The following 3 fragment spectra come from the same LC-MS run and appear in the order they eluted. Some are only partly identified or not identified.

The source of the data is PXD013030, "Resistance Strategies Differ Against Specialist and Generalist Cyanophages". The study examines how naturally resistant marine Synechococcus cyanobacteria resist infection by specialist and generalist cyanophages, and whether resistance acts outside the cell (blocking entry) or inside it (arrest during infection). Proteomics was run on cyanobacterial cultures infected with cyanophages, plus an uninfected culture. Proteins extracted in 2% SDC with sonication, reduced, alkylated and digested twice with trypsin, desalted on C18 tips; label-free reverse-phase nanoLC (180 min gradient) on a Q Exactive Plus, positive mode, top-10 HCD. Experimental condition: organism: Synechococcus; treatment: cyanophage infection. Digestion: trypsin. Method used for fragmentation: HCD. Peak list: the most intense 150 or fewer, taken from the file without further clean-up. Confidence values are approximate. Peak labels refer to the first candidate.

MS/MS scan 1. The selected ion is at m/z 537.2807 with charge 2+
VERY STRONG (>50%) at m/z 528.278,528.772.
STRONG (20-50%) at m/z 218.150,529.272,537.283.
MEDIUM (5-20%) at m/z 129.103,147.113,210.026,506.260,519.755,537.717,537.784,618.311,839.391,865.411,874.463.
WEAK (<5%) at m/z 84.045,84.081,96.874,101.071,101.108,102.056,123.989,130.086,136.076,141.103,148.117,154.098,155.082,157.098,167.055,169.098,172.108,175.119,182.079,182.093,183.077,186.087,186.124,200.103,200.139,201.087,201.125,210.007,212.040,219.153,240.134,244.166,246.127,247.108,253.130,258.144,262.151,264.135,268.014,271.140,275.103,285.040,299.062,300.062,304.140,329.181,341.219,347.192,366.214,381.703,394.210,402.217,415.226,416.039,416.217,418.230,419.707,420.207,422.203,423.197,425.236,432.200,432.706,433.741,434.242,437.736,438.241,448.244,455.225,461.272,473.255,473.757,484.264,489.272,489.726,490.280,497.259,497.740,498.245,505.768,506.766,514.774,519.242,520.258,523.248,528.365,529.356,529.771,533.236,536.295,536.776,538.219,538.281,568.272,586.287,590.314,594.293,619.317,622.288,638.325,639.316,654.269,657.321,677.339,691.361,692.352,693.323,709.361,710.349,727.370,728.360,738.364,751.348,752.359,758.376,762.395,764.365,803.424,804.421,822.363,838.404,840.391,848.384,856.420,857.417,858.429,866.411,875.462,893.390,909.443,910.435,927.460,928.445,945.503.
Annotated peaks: 147.113: y1 +K | 218.150: y2 +A | 347.192: y3 +E | 418.230: y4 +A | 489.272: y5 +A | 618.311: y6 +E | 803.424: y7 +K[+57.0215] | 402.217: y7++ | 874.463: y8 +A | 437.736: y8++ | 945.503: y9 +A | 473.255: y9++ | 200.103: b2 +QA | 271.140: b3 +A | 727.370: b7 | 856.420: b8 +E | 927.460: b9 +A | 129.103: y1-H2O | 130.086: y1-NH3 | 200.139: y2-H2O | 201.125: y2-NH3 | 329.181: y3-H2O | 182.093: b2-H2O | 183.077: b2-NH3 | 253.130: b3-H2O | 568.272: b5-NH3 | 638.325: b6-H2O | 639.316: b6-NH3 | 709.361: b7-H2O | 710.349: b7-NH3 | 838.404: b8-H2O | 839.391: b8-NH3 | 419.707: b8-H2O++ | 909.443: b9-H2O | 910.435: b9-NH3 | 455.225: b9-H2O++ | 101.071: a1 | 172.108: a2 | 528.278: precursor-H2O++ | 528.772: precursor-NH3++ | 537.283: precursor++ | 201.087: internal-EA | 84.045: immonium E-H2O | 84.081: immonium K-NH3 | 101.108: immonium K | 102.056: immonium E | 148.117: y1 M+1 | 219.153: y2 M+1 | 420.207: b8-H2O++ M+1 | 438.241: y8++ M+1 | 473.757: y9++ M+1 | 490.280: y5 M+1 | 529.272: precursor-NH3++ M+1 | 529.771: precursor-NH3++ M+2 | 537.784: precursor++ M+1 | 538.281: precursor++ M+2 | 619.317: y6 M+1 | 804.421: y7 M+1 | 840.391: b8-NH3 M+1 | 857.417: b8 M+1 | 875.462: y8 M+1
First choice: QAAK[+57.0215]EAAEAK (possible)
Neutral mass: 1072.547 Da

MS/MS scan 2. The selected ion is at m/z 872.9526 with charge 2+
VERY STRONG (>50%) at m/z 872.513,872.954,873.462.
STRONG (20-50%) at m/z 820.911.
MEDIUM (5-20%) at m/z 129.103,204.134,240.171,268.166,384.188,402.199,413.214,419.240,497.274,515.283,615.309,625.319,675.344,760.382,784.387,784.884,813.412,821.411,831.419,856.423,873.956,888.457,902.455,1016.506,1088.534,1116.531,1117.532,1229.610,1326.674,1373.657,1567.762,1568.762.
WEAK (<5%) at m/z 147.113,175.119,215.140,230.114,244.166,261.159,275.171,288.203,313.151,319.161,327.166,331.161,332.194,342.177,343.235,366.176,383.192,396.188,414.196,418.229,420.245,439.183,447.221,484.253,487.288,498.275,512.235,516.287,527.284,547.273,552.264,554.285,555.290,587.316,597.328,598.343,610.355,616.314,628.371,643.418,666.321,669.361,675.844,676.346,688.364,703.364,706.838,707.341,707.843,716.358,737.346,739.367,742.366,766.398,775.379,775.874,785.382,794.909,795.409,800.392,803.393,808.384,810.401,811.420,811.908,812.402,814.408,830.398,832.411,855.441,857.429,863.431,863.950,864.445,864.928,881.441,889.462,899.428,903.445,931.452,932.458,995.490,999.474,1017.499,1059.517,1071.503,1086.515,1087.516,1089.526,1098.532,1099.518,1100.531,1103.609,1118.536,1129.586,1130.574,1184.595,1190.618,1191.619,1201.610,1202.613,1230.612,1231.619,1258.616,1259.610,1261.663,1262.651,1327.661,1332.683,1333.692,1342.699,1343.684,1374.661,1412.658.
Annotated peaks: 175.119: y1 +R | 419.240: y3 +PF | 888.457: y8 | 1190.618: y11 +SSK | 1261.663: y12 +A | 1332.683: y13 +A | 766.398: y15++ +QA | 794.909: y16++ +G | 342.177: b3 +[+57.0215]-VGQ | 413.214: b4 +A | 484.253: b5 +A | 555.290: b6 +A | 1326.674: b14 | 396.188: b4-NH3 | 703.364: b15-H2O++ | 129.103: a1 | 863.950: precursor-H2O++ | 864.445: precursor-NH3++ | 872.954: precursor++ | 420.245: y3 M+1 | 795.409: y16++ M+1 | 873.462: precursor++ M+1 | 889.462: y8 M+1 | 1191.619: y11 M+1 | 1333.692: y13 M+1
First choice: [+57.0215]-VGQAAASSKPGSIDPFR (likely)
Neutral mass: 1743.891 Da

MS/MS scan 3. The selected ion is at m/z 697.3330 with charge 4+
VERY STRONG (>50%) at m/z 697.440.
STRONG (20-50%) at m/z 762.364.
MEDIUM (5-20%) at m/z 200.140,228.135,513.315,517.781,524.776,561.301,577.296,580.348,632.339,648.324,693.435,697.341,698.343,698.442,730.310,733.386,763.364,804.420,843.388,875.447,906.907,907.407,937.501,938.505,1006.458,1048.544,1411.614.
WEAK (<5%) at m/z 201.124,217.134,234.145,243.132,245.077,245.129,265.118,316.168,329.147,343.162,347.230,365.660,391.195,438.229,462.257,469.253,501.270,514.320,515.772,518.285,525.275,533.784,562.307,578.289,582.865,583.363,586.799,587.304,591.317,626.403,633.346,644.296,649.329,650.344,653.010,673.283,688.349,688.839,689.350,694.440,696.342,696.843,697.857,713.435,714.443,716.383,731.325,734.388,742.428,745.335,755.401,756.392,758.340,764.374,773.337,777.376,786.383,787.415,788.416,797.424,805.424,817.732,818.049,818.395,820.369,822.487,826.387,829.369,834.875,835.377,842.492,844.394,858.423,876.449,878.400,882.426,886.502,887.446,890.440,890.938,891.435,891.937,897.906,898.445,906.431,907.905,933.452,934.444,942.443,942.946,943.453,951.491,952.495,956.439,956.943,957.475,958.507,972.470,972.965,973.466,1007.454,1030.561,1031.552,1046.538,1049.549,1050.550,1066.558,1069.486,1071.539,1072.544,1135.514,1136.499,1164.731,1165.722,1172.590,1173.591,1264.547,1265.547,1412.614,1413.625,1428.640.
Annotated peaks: 234.145: y2 +SK | 347.230: y3 +L | 462.257: y4 +D | 648.324: y6 +AD | 762.364: y7 +N | 875.447: y8 +I | 438.229: y8++ | 688.349: y13++ | 890.938: y16++ +EEF | 972.470: y17++ +Y | 730.310: b6 | 365.660: b6++ | 843.388: b7 +L | 1006.458: b8 +Y | 1135.514: b9 +E | 1264.547: b10 +E | 1411.614: b11 +F | 834.875: b13++ +KE | 878.400: b14++ +S | 906.907: b15++ +G | 956.439: b16++ +V | 745.335: y7-NH3 | 858.423: y8-NH3 | 882.426: y16-NH3++ | 897.906: b15-H2O++ | 343.162: internal-NDL | 649.329: y6 M+1 | 763.364: y7 M+1 | 764.374: y7 M+2 | 835.377: b13++ M+1 | 844.394: b7 M+1 | 876.449: y8 M+1 | 891.435: y16++ M+1 | 891.937: y16++ M+2 | 907.407: b15++ M+1 | 907.905: b15++ M+2 | 956.943: b16++ M+1 | 972.965: y17++ M+1 | 973.466: y17++ M+2 | 1007.454: b8 M+1 | 1265.547: b10 M+1 | 1412.614: b11 M+1 | 1413.625: b11 M+2
First choice: [+57.0215]-TREGNDLYEEFKESGVINADDLSK (unlikely) or TRE[+57.0215]GNDLYEEFKESGVINADDLSK (unlikely) or TREGND[+57.0215]LYEEFKESGVINADDLSK (unlikely)
The site of the modification is ambiguous.
Neutral mass: 2785.303 Da